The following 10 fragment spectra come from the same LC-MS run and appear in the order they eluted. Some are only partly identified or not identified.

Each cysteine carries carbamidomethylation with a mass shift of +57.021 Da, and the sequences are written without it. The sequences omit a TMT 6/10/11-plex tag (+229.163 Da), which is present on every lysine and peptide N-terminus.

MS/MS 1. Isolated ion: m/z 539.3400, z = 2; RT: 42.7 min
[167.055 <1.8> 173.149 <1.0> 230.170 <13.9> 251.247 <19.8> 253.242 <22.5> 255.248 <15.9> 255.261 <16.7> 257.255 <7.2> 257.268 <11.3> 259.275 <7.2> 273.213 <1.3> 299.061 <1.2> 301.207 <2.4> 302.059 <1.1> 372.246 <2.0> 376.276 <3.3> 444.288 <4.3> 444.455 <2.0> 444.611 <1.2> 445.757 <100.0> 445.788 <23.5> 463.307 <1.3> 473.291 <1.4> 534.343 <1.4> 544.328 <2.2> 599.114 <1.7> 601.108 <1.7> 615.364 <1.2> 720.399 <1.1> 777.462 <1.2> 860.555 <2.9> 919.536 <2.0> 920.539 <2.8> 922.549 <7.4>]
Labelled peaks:
| m/z | ion |
|---|---|
| 376.276 | y1+ +K |
| 463.307 | y2+ +S |
| 534.343 | y3+ +A |
| 777.462 | y6+ +ATA |
| 301.207 | b1+ +A |
| 372.246 | b2+ +A |
| 473.291 | b3+ +T |
| 544.328 | b4+ +A |
| 615.364 | b5+ +A |
| 273.213 | a1+ |
| 230.170 | whole tag |
Candidate: AATAASK (confidence 90%)
Explained intensity: 11%; Species: Cyprinodon variegatus

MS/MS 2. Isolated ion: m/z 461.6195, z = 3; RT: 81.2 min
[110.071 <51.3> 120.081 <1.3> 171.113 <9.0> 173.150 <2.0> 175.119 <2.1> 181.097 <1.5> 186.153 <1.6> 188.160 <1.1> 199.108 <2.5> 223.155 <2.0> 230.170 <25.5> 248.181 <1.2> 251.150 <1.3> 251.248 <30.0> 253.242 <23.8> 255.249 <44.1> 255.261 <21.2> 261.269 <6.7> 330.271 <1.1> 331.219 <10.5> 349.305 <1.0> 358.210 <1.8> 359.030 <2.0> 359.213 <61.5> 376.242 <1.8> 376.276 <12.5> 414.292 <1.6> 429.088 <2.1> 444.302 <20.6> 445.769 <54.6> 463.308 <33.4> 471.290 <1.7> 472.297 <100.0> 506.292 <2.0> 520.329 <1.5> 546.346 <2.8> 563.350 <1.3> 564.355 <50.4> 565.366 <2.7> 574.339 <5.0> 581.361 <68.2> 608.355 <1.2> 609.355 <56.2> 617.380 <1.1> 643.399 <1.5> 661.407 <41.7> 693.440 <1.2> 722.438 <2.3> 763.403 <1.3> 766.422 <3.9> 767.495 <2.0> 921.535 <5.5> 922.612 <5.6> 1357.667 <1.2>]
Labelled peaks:
| m/z | ion |
|---|---|
| 376.276 | y1+ +K |
| 463.308 | y2+ +S |
| 564.355 | y3+ +T |
| 661.407 | y4+ +P |
| 359.213 | b1+ +E |
| 472.297 | b2+ +L |
| 609.355 | b3+ +H |
| 722.438 | b4+ +I |
| 223.155 | y2-H2O++ |
| 546.346 | y3-H2O+ |
| 643.399 | y4-H2O+ |
| 331.219 | a1+ |
| 444.302 | a2+ |
| 581.361 | a3+ |
| 171.113 | PT-CO internal |
| 181.097 | PT-H2O internal |
| 199.108 | PT internal |
| 251.150 | LH internal |
| 110.071 | H immonium |
| 230.170 | whole tag |
Candidate: ELHIPTSK (confidence 98%)
Explained intensity: 70%

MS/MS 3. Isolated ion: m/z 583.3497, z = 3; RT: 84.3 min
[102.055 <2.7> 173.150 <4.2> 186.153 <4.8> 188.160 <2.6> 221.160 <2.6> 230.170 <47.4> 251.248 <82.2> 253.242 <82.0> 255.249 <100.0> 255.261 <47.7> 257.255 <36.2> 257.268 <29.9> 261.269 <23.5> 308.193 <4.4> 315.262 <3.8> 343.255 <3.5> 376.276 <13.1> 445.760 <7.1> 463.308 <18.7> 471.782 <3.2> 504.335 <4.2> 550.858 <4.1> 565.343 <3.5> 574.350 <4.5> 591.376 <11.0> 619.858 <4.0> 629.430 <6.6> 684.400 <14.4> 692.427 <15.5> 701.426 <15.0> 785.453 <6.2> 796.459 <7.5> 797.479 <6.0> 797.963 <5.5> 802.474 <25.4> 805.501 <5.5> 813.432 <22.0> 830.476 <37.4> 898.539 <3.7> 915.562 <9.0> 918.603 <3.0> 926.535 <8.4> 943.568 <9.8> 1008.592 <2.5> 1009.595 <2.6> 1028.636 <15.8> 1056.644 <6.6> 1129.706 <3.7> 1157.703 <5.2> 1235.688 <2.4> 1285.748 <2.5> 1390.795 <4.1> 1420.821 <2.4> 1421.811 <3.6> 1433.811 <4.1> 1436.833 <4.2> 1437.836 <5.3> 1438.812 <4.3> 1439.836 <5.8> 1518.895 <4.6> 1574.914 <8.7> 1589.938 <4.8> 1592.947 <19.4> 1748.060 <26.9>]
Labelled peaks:
| m/z | ion |
|---|---|
| 376.276 | y1+ +K |
| 463.308 | y2+ +S |
| 591.376 | y3+ +Q |
| 692.427 | y4+ +T |
| 805.501 | y5+ +L |
| 918.603 | y6+ +I |
| 343.255 | b1+ +L |
| 701.426 | b4+ +SRD |
| 830.476 | b5+ +E |
| 943.568 | b6+ +I |
| 1056.644 | b7+ +L |
| 1157.703 | b8+ +T |
| 1285.748 | b9+ +Q |
| 574.350 | y3-NH3+ |
| 684.400 | b4-NH3+ |
| 813.432 | b5-NH3+ |
| 926.535 | b6-NH3+ |
| 315.262 | a1+ |
| 802.474 | a5+ |
| 915.562 | a6+ |
| 1748.060 | p+ |
| 102.055 | E immonium |
Candidate: LSRDEILTQSK (confidence 99%)
Explained intensity: 30%; Species: Cyprinodon variegatus

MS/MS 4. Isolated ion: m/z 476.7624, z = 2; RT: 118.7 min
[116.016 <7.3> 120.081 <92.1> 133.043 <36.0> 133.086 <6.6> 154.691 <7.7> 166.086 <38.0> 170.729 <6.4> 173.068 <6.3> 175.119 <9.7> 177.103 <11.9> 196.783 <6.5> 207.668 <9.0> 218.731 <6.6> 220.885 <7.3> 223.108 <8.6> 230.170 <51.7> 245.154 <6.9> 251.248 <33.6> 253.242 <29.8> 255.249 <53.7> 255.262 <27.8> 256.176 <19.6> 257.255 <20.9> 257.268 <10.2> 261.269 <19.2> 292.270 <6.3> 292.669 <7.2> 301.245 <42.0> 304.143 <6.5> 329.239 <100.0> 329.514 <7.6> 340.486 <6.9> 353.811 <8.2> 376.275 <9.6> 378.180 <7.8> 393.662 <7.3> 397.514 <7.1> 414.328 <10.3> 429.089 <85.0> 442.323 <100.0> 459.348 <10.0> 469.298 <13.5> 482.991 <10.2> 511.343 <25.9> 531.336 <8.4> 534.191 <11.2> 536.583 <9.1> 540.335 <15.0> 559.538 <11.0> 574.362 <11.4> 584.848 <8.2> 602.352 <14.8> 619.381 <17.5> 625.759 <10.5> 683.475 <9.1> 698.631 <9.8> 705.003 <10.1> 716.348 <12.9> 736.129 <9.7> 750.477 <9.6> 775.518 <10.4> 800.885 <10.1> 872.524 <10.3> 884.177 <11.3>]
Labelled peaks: no assignments
Candidate: unassigned

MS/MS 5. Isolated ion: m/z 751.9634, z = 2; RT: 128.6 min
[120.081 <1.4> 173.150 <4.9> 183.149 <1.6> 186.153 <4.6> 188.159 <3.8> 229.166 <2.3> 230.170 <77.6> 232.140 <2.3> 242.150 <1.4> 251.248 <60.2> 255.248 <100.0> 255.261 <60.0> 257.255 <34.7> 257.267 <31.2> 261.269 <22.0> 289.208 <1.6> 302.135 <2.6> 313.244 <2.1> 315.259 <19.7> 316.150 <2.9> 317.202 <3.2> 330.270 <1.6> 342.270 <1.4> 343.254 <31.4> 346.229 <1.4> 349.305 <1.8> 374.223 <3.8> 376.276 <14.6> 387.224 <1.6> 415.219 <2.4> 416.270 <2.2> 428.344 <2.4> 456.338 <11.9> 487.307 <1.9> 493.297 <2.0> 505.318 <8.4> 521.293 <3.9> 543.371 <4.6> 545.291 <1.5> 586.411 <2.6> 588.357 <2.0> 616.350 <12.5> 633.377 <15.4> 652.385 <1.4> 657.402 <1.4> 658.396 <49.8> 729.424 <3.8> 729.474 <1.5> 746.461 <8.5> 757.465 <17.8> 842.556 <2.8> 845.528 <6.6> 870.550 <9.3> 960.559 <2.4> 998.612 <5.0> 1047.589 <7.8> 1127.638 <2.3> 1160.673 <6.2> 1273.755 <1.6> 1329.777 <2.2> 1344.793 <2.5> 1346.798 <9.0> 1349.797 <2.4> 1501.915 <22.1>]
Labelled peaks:
| m/z | ion |
|---|---|
| 376.276 | y1+ +K |
| 505.318 | y2+ +E |
| 633.377 | y3+ +Q |
| 746.461 | y4+ +I |
| 845.528 | y5+ +V |
| 960.559 | y6+ +D |
| 1047.589 | y7+ +S |
| 1160.673 | y8+ +I |
| 343.254 | b1+ +L |
| 456.338 | b2+ +I |
| 543.371 | b3+ +S |
| 658.396 | b4+ +D |
| 757.465 | b5+ +V |
| 870.550 | b6+ +I |
| 998.612 | b7+ +Q |
| 487.307 | y2-H2O+ |
| 616.350 | y3-NH3+ |
| 315.259 | a1+ |
| 428.344 | a2+ |
| 729.474 | a5+ |
| 842.556 | a6+ |
| 302.135 | SDV internal |
| 316.150 | ISD internal |
| 415.219 | ISDV internal |
| 230.170 | whole tag |
Candidate: LISDVIQEK (confidence 99%)
Explained intensity: 44%; Species: Cyprinodon variegatus

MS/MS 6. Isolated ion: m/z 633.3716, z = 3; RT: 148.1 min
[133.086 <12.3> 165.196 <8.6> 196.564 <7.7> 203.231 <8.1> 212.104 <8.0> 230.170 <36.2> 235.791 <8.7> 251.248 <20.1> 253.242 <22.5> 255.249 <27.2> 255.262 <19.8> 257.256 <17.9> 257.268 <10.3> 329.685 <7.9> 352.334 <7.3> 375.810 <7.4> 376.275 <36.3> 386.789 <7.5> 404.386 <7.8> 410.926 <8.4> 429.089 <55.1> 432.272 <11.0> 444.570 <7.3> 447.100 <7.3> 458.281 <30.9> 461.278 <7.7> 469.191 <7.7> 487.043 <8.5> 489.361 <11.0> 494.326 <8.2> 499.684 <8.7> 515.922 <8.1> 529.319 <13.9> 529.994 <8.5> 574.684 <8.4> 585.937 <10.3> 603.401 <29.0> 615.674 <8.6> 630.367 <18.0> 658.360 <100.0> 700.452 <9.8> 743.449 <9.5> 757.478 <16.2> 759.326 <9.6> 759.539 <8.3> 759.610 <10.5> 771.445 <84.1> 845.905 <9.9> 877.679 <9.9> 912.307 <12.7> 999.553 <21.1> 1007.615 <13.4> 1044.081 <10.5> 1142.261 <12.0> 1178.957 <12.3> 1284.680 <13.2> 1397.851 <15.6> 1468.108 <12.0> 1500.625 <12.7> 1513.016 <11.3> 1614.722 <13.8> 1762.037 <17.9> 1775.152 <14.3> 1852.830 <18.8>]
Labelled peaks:
| m/z | ion |
|---|---|
| 376.275 | y1+ +K |
| 489.361 | y2+ +L |
| 603.401 | y3+ +N |
| 700.452 | y4+ +P |
| 757.478 | y5+ +G |
| 458.281 | b2+ +ID |
| 529.319 | b3+ +A |
| 658.360 | b4+ +E |
| 771.445 | b5+ +L |
| 999.553 | b7+ +LD |
| 630.367 | a4+ |
| 743.449 | a5+ |
| 230.170 | whole tag |
Candidate: IDAELLDAAGPNLK (confidence 99%)
Explained intensity: 40%; Species: Cyprinodon variegatus

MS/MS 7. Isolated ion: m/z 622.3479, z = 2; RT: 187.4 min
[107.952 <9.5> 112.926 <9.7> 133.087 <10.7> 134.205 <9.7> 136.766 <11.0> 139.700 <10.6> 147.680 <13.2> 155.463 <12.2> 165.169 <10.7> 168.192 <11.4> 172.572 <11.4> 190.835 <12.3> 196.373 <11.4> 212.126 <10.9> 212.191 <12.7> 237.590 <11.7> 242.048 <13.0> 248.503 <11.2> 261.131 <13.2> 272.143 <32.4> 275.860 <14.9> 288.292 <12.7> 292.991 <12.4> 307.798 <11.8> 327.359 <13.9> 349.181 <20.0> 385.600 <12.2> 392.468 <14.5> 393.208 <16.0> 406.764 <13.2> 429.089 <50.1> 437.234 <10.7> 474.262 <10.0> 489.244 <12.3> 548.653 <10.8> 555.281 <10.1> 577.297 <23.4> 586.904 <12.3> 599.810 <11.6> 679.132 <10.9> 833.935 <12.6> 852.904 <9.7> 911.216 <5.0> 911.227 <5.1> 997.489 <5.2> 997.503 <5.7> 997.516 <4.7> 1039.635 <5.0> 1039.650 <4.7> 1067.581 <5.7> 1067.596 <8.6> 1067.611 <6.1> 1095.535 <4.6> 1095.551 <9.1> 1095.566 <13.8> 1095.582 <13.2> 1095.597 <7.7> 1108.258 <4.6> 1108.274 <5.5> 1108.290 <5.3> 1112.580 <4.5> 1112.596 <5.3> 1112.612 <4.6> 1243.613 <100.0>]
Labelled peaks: no assignments
Candidate: no peptide assigned

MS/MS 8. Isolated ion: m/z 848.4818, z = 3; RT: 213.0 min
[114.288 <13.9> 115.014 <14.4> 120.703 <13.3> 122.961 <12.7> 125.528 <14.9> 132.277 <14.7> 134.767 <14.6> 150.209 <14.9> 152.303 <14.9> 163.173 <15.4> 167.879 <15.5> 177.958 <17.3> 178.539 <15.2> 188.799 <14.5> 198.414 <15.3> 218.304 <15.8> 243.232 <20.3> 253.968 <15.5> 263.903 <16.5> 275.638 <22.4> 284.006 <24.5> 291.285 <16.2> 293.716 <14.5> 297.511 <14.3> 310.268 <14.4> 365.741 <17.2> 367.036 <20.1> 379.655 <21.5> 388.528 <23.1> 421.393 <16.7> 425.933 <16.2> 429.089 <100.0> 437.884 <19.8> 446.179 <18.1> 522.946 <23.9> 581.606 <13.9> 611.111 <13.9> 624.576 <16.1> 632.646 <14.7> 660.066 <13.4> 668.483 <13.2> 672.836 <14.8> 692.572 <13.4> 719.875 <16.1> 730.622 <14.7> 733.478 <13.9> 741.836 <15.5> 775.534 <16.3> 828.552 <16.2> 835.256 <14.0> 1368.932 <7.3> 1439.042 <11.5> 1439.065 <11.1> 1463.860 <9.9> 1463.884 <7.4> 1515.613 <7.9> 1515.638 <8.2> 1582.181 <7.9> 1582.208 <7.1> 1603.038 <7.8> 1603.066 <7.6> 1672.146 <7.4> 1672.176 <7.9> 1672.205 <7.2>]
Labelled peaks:
| m/z | ion |
|---|---|
| 275.638 | y4++ |
| 733.478 | b10++ |
Candidate: VIAALLKNSPQSPESM[Oxidation]EVR (confidence 50%) or none of these (confidence 50%)

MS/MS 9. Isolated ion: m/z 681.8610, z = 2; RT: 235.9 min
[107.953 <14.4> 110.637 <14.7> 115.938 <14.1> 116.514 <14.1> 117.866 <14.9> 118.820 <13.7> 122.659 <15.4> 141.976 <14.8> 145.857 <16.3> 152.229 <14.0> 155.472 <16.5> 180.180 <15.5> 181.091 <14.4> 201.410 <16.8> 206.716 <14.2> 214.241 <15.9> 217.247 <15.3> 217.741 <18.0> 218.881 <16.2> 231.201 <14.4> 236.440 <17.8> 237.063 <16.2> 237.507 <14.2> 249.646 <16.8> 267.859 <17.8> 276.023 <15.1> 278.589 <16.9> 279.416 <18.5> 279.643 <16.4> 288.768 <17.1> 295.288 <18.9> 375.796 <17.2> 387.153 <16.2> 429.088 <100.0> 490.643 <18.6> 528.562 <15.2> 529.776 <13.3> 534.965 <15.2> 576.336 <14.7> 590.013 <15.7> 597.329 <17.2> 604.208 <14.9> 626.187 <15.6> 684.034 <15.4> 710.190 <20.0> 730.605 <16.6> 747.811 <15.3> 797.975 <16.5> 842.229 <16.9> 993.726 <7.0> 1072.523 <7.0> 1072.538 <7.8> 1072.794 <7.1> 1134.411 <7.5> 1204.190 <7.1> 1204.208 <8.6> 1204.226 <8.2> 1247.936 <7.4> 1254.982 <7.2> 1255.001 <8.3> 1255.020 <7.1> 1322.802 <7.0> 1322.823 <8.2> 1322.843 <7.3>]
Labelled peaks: no assignments
Candidate: not identified

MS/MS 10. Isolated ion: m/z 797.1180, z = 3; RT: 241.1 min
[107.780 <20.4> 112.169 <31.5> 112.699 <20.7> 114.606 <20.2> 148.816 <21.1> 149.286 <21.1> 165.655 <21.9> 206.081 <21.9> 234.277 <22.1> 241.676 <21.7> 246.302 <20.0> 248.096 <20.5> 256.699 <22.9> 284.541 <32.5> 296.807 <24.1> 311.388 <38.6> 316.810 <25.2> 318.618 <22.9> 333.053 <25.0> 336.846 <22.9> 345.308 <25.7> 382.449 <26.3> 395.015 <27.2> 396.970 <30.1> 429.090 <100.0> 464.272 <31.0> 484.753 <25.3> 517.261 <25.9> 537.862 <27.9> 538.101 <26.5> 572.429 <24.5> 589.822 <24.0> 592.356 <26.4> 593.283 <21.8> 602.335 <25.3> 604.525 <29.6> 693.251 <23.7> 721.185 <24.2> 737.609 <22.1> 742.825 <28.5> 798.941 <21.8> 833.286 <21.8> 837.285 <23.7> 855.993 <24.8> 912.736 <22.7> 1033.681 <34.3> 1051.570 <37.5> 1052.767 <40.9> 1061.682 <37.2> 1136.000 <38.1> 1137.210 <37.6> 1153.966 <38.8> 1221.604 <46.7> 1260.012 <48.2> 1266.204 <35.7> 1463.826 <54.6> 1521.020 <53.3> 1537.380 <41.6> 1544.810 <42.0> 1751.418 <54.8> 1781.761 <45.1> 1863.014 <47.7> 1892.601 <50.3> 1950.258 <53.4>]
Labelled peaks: no assignments
Candidate: not identified

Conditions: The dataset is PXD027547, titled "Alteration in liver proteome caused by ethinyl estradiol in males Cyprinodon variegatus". organism=Cyprinodon variegatus. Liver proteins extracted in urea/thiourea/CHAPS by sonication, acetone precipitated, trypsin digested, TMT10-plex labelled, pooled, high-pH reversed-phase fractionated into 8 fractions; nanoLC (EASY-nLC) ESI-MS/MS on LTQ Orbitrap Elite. Proteolysis: trypsin. The measurements were made on LTQ Orbitrap Elite.